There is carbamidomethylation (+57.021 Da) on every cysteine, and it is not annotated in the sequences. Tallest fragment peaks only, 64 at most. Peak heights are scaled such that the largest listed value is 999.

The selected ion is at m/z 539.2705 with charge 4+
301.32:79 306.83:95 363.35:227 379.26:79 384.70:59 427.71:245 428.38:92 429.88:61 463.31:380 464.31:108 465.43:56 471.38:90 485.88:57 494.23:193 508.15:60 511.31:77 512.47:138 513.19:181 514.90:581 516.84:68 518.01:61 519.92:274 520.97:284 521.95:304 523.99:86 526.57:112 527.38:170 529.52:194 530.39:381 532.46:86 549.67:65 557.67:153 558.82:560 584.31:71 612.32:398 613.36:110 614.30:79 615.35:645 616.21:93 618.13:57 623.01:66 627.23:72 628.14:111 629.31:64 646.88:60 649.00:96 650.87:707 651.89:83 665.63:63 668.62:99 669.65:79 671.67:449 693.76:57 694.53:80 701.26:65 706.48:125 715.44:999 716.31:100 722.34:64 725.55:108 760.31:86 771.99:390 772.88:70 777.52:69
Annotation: 558.82: y9++ | 615.35: y10++ | 650.87: y11++ | 715.44: y12++ | 771.99: y13++ | 513.19: b5 | 612.32: b6 | 306.83: b6++ | 725.55: b7 | 363.35: b7++ | 427.71: b8++ | 463.31: b9++ | 519.92: b10++ | 649.00: b12++ | 777.52: b15++ | 613.36: b6 isotope
Best hit: RSPTAVLEALEETVGHECR
How sure: very strong, 99%
Close rivals: none in contention
Mods: only the fixed ones
Formula: C89H148N28O32S
Share of listed intensity explained: 49%
Backbone bonds with an ion: 8 of 18
Protein: Uncharacterized protein (A0A8W8IGH8)
Location: 51-69
Species: Magallana gigas
Precursor neutral mass: 2153.053 Da
Stretches of unproven order: R1-A5, T13-G15, H16-R19

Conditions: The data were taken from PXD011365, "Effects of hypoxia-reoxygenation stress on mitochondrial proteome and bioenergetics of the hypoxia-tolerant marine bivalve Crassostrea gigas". Species of origin: Magallana gigas. Conditions of this sample: material: gill mitochondria; extract: phosphoprotein-enriched mitochondrial proteins. Proteins were proteolysed with trypsin. Low-resolution MS/MS; allow 0.5 m/z on fragment masses.